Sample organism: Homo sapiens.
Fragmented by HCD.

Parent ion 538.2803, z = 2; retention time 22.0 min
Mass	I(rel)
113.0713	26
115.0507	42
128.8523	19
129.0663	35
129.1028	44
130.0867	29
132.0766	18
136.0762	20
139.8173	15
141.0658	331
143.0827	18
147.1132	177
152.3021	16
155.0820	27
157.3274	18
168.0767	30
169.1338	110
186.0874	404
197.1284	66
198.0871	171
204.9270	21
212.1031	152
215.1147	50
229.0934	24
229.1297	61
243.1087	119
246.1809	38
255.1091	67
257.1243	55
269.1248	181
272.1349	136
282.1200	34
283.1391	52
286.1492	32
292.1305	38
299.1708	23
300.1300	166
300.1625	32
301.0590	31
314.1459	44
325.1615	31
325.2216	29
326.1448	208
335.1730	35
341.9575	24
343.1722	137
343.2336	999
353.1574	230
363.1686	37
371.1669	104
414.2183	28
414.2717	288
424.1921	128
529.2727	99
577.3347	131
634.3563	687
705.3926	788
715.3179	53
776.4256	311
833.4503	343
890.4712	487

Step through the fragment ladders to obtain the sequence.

Precursor m/z = 538.2803, charge = 2+, neutral mass = 1074.546 Da.

From the C-terminus, the y series, with water plus one proton (19.018) as its origin:
y1 147.1132: +128.0954 = K
y2 246.1809: +99.0677 = V
y3 343.2336: +97.0527 = P
y4 414.2717: +71.0381 = A
y5 577.3347: +163.0630 = Y
y6 634.3563: +57.0216 = G
y7 705.3926: +71.0363 = A
y8 776.4256: +71.0330 = A
y9 833.4503: +57.0247 = G
y10 890.4712: +57.0209 = G
The last y ion falls 185.08 short of MH+, which corresponds to maybe A + N, or G + Q; order not shown

We read the b series from the N-terminus, starting from a proton (1.007):
b(n) 115.0507: +114.0434 = tentatively N, or G + G
b(n) 186.0874: +71.0367 = A
b(n) 243.1087: +57.0213 = G
b(n) 300.1300: +57.0213 = G
b(n) 371.1669: +71.0369 = A

So far the sequence reads [114.0434 Da]AGGAAGYAPVK, with masses in place of the unread parts.

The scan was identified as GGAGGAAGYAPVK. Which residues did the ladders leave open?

GG accounts for the 114.0434 gap (calc. 114.043).
Whole peptide: calculated 1074.546 Da, measured 1074.546.

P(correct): 99%
Annotated peaks: [(115.05, "b2"), (129.07, "internal-GA"), (129.10, "y1-H2O"), (130.09, "y1-NH3"), (136.08, "immonium Y"), (143.08, "internal-AA"), (147.11, "y1"), (168.08, "b3-H2O"), (169.13, "internal-PV-CO"), (186.09, "b3"), (197.13, "internal-PV"), (215.11, "a4"), (243.11, "b4"), (246.18, "y2"), (257.12, "internal-AGGA"), (272.13, "a5"), (282.12, "b5-H2O"), (292.13, "internal-AGY"), (300.13, "b5"), (325.22, "y3-H2O"), (343.17, "a6"), (343.23, "y3"), (353.16, "b6-H2O"), (363.17, "internal-AAGY"), (371.17, "b6"), (414.27, "y4"), (424.19, "b7-H2O"), (529.27, "precursor-H2O²⁺"), (577.33, "y5"), (634.36, "y6"), (705.39, "y7"), (715.32, "b10-H2O"), (776.43, "y8"), (833.45, "y9"), (890.47, "y10")]